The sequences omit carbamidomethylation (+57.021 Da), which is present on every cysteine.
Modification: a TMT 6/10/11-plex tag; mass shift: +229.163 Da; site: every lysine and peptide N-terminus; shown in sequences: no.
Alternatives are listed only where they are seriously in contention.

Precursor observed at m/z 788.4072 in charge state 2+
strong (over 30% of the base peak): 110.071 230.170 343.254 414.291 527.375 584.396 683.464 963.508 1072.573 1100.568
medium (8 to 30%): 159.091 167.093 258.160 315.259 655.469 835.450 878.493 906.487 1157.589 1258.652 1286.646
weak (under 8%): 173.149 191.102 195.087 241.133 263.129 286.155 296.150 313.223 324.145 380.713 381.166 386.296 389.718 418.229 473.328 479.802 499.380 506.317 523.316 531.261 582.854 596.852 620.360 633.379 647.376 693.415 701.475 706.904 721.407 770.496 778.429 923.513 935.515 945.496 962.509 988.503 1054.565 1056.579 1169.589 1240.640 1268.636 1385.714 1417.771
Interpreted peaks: 191.102 -> y2, 343.254 -> b1, 506.317 -> b2, 620.360 -> b3, 721.407 -> b4, 778.429 -> b5, 835.450 -> b6, 906.487 -> b7, 963.508 -> b8, 1100.568 -> b9, 1286.646 -> b10, 1385.714 -> b11, 945.496 -> b8-H2O, 1268.636 -> b10-H2O, 315.259 -> a1, 693.415 -> a4, 878.493 -> a7, 935.515 -> a8, 1072.573 -> a9, 1258.652 -> a10, 167.093 -> internal GH-CO, 195.087 -> internal GH, 258.160 -> internal WV-CO, 286.155 -> internal WV, 296.150 -> internal HW-CO, 324.145 -> internal HW, 381.166 -> internal GHW, 110.071 -> Imm-H, 159.091 -> Imm-W, 230.170 -> cleaved tag
Shortlist:
1. LYNTGGAGHWVTA [0.99]
Modifications: only the fixed ones; Chemical formula: C69[13C]4H107N18[15N]O20; Precursor mass error: -2.9 ppm; Bond coverage: 11 of 12; Protein: Probable transglycosylase SceD (sceD, Q99SG2); Organism: Staphylococcus aureus; Observed mass: 1574.800 Da; Residues whose order the peaks leave open: T12-A13

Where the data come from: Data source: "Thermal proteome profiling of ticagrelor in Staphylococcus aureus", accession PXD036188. The material is from Staphylococcus aureus. Sample details: tmt mix: ticagrelor doses and temperatures (2D thermal proteome profiling). Protease used: trypsin. MS/MS acquired on Q Exactive.